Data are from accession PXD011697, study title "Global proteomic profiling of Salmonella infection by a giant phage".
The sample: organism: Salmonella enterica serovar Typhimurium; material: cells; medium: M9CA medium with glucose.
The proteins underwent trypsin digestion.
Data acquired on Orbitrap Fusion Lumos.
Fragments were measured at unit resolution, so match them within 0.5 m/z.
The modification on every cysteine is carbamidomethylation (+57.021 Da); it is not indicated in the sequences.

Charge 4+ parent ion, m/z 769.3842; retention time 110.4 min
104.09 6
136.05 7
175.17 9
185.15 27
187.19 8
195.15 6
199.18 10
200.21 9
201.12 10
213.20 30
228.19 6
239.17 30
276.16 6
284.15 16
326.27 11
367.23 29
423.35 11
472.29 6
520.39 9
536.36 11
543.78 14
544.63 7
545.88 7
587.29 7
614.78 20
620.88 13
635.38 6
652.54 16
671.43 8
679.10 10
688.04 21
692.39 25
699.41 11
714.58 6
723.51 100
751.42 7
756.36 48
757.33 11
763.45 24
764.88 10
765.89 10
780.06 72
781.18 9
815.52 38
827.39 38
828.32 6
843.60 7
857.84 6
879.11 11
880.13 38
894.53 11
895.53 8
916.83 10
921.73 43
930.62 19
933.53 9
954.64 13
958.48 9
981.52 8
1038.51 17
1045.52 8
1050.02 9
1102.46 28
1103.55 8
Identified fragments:
723.51 → b15++
780.06 → b16++
756.36 → y6
921.73 → b19-H2O++
827.39 → y7
815.52 → y15++ or b17++
880.13 → b18++
239.17 → b2
367.23 → b3
1102.46 → y10
763.45 → b7-H2O
688.04 → b14++
930.62 → b19++
652.54 → b13++
620.88 → b19+++
423.35 → y3
536.36 → y4
757.33 → y6 isotope
894.53 → b8
699.41 → y5
764.88 → prec-H2O++++
520.39 → b16+++
958.48 → y8
1050.02 → b22-H2O++
175.17 → y1
1045.52 → y9
1103.55 → y10 isotope
136.05 → imm Y
828.32 → y7 isotope
104.09 → imm M
276.16 → y2
Candidate: THQPFGLLHGGASAALAETLGSMAGYLM[+15.9949]TR
Reliability: secure
Molecular formula: C134H212N38O41S2
Mass error: -1.2 ppm
Intensity explained: 66%
Bonds covered: 19 of 29